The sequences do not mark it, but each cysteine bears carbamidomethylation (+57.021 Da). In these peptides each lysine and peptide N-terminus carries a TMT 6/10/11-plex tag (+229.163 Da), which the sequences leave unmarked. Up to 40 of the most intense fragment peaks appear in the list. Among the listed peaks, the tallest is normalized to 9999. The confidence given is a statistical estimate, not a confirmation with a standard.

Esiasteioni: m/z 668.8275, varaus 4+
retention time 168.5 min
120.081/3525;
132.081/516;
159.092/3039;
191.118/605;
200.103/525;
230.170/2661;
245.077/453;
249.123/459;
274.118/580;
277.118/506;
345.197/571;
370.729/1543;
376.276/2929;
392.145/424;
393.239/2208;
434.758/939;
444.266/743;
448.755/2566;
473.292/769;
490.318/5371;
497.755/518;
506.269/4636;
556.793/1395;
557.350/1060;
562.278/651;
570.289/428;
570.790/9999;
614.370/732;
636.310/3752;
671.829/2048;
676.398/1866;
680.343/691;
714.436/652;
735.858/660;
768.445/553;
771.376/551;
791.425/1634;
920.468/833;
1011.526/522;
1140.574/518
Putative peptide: DVLGM[Oxidation]AQDEMAQAFEDWNK
Confidence in the match: likely
Alternative assignments: DVLGMAQDEM[Oxidation]AQAFEDWNK (unlikely)
Protein match: 6-phosphogluconate dehydrogenase, decarboxylating (PGD, P52209)
Peak identities, taking the likeliest candidate: imm(F) 120.081; imm(W) 159.092; cleaved tag 230.170; b1 345.197; y1 376.276; internal FED 392.145; b2 444.266; y2-NH3 473.292; y2 490.318; b3 557.350; b4 614.370; y3 676.398; b6-CH4SO 768.445; y4 791.425; y5 920.468; b8-CH4SO 1011.526; b9-CH4SO 1140.574

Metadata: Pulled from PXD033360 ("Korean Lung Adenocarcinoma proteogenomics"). Origin (species): Homo sapiens. Experimental condition: material: lung tissue; clinical group: never-smoker lung adenocarcinoma without EGFR or ALK alteration; extract: tryptic peptides, high-pH reversed-phase fraction, global proteome; fraction: 13. Protease: trypsin. Mass spectrometer Q Exactive, fragmentation HCD.